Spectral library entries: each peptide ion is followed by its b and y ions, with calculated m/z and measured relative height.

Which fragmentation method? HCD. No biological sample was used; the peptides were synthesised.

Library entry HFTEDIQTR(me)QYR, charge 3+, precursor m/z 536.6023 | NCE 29
BEGIN PEAKS
175.119;4 [y1]
285.135;28 [b2]
466.241;1 [y3]
489.778;33 [y7++]
547.291;7 [y8++]
611.812;8 [y9++]
630.252;9 [b5]
662.336;100 [y10++]
717.344;4 [b11++]
735.870;100 [y11++]
END PEAKS

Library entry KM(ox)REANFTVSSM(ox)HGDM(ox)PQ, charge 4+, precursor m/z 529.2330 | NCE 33
BEGIN PEAKS
147.076;32 [y1]
244.129;44 [y2]
316.663;1 [b5++]
373.684;4 [b6++]
447.219;12 [b7++]
497.742;32 [b8++]
517.906;3 [b13+++]
536.913;3 [b14+++]
547.277;15 [b9++]
575.256;100 [b15+++]
590.793;3 [b10++]
613.598;1 [y16+++]
624.268;40 [b16+++]
632.318;1 [b5]
634.309;2 [b11++]
707.826;2 [b12++]
746.361;2 [b6]
776.356;1 [b13++]
862.380;3 [b15++]
893.430;1 [b7]
END PEAKS

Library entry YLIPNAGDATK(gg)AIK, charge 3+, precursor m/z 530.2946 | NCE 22
BEGIN PEAKS
147.113;3 [y1]
260.197;1 [y2]
277.155;41 [b2]
331.234;1 [y3]
373.232;2 [y6++]
390.239;9 [b3]
459.256;2 [y8++]
551.796;2 [y10++]
573.372;2 [y4]
600.323;100 [y11++]
601.334;9 [b5]
656.865;69 [y12++]
674.420;4 [y5]
713.407;3 [y13++]
745.457;2 [y6]
844.420;1 [b8]
860.484;2 [y7]
917.505;2 [y8]
988.542;1 [y9]
END PEAKS

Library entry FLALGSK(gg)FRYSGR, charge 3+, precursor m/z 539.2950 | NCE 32
BEGIN PEAKS
175.119;5 [y1]
261.160;16 [b2]
332.197;7 [b3]
482.236;1 [y4]
514.275;1 [y7++]
557.791;4 [y8++]
586.302;36 [y9++]
642.844;31 [y10++]
678.363;100 [y11++]
734.905;11 [y12++]
END PEAKS

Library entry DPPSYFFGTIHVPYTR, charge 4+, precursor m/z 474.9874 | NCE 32
BEGIN PEAKS
175.119;6 [y1]
213.087;14 [b2]
268.645;4 [y4++]
276.167;2 [y2]
310.140;6 [b3]
386.709;21 [y6++]
397.172;9 [b4]
397.549;1 [y10+++]
439.230;4 [y3]
443.251;6 [y7++]
493.775;5 [y8++]
522.285;40 [y9++]
536.283;100 [y4]
560.235;20 [b5]
595.819;21 [y10++]
635.351;32 [y5]
669.354;3 [y11++]
707.304;46 [b6]
772.410;23 [y6]
794.401;1 [y13++]
885.494;3 [y7]
1043.563;2 [y9]
END PEAKS

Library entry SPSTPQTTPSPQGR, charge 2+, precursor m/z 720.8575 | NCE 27
BEGIN PEAKS
185.092;9 [b2]
232.140;2 [y2]
272.124;4 [b3]
373.172;21 [b4]
457.252;7 [y4]
534.775;57 [y10++]
544.284;2 [y5]
585.299;12 [y11++]
598.283;5 [b6]
628.815;2 [y12++]
641.337;42 [y6]
677.341;10 [y13++]
699.331;5 [b7]
742.384;15 [y7]
800.378;6 [b8]
843.432;16 [y8]
971.490;6 [y9]
984.463;2 [b10]
1068.543;100 [y10]
1169.591;5 [y11]
1256.623;8 [y12]
END PEAKS

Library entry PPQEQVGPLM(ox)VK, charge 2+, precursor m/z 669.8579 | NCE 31
BEGIN PEAKS
147.113;48 [y1]
195.113;4 [b2]
246.181;45 [y2]
323.171;14 [b3]
393.217;24 [y3]
452.214;24 [b4]
580.273;31 [b5]
603.353;15 [y5]
621.332;100 [y11++]
660.375;52 [y6]
679.341;43 [b6]
736.362;64 [b7]
759.443;20 [y7]
887.502;5 [y8]
946.499;61 [b9]
1016.544;28 [y9]
1093.535;32 [b10]
1144.603;12 [y10]
1192.603;14 [b11]
1241.656;12 [y11]
END PEAKS

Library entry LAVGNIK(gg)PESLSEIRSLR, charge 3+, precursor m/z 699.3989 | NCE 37
BEGIN PEAKS
175.119;17 [y1]
185.128;31 [b2]
288.203;3 [y2]
322.714;7 [y5++]
341.218;2 [b4]
375.235;4 [y3]
430.751;2 [y7++]
455.261;2 [b5]
530.809;13 [y9++]
595.330;6 [y10++]
643.857;100 [y11++]
764.926;38 [y12++]
821.468;10 [y13++]
878.489;8 [y14++]
907.000;27 [y15++]
956.534;11 [y16++]
992.053;4 [y17++]
1060.611;4 [y9]
1286.706;11 [y11]
END PEAKS

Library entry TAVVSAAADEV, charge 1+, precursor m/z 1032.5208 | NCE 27
BEGIN PEAKS
173.092;18 [b2]
247.129;5 [y2]
272.160;98 [b3]
362.156;12 [y3]
371.229;58 [b4]
433.193;10 [y4]
458.261;31 [b5]
504.230;17 [y5]
529.298;72 [b6]
575.267;22 [y6]
600.335;100 [b7]
662.299;27 [y7]
671.372;44 [b8]
761.368;14 [y8]
786.399;47 [b9]
860.436;3 [y9]
915.442;28 [b10]
END PEAKS

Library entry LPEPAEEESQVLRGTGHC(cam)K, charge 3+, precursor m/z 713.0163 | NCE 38
BEGIN PEAKS
147.113;24 [y1]
211.144;64 [b2]
307.143;70 [y2]
340.187;25 [b3]
444.202;6 [y3]
501.224;7 [y4]
621.822;21 [y11++]
659.293;16 [y6]
686.344;19 [y12++]
750.865;27 [y13++]
815.394;64 [y7]
850.905;59 [y15++]
899.431;100 [y16++]
928.478;26 [y8]
963.952;6 [y17++]
1027.547;19 [y9]
1242.637;19 [y11]
1371.680;9 [y12]
END PEAKS

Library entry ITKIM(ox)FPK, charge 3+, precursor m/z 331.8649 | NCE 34
BEGIN PEAKS
147.113;29 [y1]
244.166;100 [y2]
343.234;5 [b3]
390.228;9 [y6++]
391.234;42 [y3]
440.752;2 [y7++]
538.269;18 [y4]
651.353;46 [y5]
779.448;4 [y6]
END PEAKS